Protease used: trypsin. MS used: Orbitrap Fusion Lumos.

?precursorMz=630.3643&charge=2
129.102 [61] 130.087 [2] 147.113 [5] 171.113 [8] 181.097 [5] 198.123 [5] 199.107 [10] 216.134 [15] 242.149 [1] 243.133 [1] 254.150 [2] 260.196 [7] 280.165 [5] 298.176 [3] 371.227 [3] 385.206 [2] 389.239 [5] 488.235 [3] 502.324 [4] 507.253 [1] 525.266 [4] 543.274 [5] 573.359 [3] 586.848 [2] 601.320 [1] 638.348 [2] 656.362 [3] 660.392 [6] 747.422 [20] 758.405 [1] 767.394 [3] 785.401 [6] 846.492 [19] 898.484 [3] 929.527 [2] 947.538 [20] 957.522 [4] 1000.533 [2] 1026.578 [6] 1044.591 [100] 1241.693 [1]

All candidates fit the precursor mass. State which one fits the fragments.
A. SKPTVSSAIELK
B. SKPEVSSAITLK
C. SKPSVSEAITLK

SKPTVSSAIELK, listed as A.

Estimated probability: 0.99
Fragment annotation:
129.102 y1-H2O
130.087 y1-NH3
147.113 y1
198.123 b2-H2O
199.107 b2-NH3
216.134 b2
243.133 IE internal
260.196 y2
280.165 PTV-H2O internal
298.176 PTV internal
371.227 y3-H2O
385.206 PTVS internal
389.239 y3
502.324 y4
543.274 PTVSSA internal
573.359 y5
586.848 y11(2+)
660.392 y6
747.422 y7
758.405 b8
846.492 y8
929.527 y9-H2O
947.538 y9
1000.533 b10
1026.578 y10-H2O
1044.591 y10